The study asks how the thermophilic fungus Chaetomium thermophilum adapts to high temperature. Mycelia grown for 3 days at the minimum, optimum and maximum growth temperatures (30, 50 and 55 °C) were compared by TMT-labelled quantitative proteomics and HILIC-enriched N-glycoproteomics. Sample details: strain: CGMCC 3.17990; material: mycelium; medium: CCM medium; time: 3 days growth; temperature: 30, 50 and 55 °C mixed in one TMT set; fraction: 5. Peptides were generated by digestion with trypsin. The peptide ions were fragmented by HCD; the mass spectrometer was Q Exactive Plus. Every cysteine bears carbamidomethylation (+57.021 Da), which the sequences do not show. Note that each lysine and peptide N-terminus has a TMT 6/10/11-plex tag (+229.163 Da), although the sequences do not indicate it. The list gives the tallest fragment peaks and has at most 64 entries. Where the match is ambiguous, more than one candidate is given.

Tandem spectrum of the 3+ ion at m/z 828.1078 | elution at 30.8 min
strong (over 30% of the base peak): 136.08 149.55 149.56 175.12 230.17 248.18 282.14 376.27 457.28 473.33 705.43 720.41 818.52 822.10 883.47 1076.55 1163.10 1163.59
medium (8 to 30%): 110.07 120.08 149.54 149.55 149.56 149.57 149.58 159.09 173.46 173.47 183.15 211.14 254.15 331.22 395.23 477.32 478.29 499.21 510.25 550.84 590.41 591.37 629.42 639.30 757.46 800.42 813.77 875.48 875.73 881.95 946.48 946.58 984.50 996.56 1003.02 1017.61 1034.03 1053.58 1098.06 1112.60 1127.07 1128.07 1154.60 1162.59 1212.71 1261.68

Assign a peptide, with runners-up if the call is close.
TFLEYLGNGETDREIVQLR (confidence 99%)

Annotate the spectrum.
230.17 tag ion
720.41 b4
175.12 y1
457.28 y7++
883.47 b5
136.08 imm(Y)
822.10 p-H2O+++
1076.55 y18++
1098.06 b17++
881.95 y15++
120.08 imm(F)
1034.03 b16++
996.56 b6
1154.60 b18++
591.37 b3
1003.02 y17++
478.29 b2
984.50 b15++
757.46 y6
331.22 b1
946.48 y16++
1112.60 y9-NH3
1053.58 b7
800.42 y14++

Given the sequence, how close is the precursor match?
Calc. m/z 828.1095, error -2.0 ppm.

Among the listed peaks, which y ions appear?
y1, y6, y7, y14, y15, y16, y17 and y18.

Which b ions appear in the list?
b1, b2, b3, b4, b5, b6, b7, b15, b16, b17 and b18.

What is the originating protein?
Serine hydroxymethyltransferase (CTHT_0047070, G0S9T2, Chaetomium thermophilum), residues 495 to 513.